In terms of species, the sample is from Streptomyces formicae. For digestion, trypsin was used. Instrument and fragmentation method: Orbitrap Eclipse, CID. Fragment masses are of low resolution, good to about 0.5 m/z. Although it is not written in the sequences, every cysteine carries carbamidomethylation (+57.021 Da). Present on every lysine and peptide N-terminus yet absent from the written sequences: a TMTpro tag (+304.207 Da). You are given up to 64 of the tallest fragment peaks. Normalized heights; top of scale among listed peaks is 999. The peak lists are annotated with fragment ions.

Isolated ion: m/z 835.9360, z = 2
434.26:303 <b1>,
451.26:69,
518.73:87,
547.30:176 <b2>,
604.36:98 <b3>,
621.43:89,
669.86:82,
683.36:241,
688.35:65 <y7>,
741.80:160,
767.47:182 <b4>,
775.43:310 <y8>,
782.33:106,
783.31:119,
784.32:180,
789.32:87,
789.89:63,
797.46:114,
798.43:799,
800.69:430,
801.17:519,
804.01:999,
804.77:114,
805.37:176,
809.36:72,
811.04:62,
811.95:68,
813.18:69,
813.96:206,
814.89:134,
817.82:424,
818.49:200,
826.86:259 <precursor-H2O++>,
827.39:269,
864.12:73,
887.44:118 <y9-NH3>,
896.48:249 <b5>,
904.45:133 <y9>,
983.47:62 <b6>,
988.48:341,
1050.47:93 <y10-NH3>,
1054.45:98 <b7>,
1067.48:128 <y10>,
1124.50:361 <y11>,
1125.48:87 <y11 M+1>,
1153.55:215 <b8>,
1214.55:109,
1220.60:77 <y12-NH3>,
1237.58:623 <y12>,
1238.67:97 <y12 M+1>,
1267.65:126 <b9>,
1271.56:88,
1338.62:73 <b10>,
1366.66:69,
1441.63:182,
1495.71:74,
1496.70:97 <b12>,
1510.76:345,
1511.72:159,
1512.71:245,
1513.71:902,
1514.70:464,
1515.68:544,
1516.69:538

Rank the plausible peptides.
1) ELGYESAVNATGR | 99%

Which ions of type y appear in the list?
y7, y8, y9, y10, y11 and y12.